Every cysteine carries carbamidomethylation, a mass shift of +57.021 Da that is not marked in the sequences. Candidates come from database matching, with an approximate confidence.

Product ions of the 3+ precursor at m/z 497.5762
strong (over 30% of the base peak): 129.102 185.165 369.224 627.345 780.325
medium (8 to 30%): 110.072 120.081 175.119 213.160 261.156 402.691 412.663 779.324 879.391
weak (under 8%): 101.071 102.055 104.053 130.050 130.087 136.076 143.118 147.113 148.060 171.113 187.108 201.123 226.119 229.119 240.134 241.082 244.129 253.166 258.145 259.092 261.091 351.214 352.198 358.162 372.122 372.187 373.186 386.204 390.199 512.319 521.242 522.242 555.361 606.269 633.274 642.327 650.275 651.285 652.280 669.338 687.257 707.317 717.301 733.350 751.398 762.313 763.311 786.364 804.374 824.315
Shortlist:
* QKEMGLPTSDEQK (fairly high, 90%)
Mods: none
Chemical formula: C61H103N17O24S
Theoretical neutral mass: 1489.7083 Da
Precursor mass error: -1.0 ppm
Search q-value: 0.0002
Precursor neutral mass: 1489.707 Da
Stretches of unproven order: Q1-E3, M4-L6, S9-Q12
Identified fragments: 101.071 = a(1), 102.055 = imm. E, 104.053 = imm. M, 120.081 = b(2)-H2O(2+), 129.102 = y(1)-H2O, 130.087 = y(1)-NH3, 147.113 = y(1), 240.134 = b(2)-NH3, 258.145 = y(2)-NH3, 386.204 = b(3), 402.691 = y(7)(2+), 606.269 = y(5), 669.338 = b(6)-H2O, 707.317 = y(6), 786.364 = y(7)-H2O, 804.374 = y(7)

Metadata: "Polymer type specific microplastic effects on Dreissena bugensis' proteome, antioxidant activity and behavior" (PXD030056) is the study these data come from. Origin (species): Dreissena rostriformis bugensis. Conditions of this sample: material: digestive gland. Enzyme used for proteolysis: trypsin. The instrument used was Q Exactive HF-X.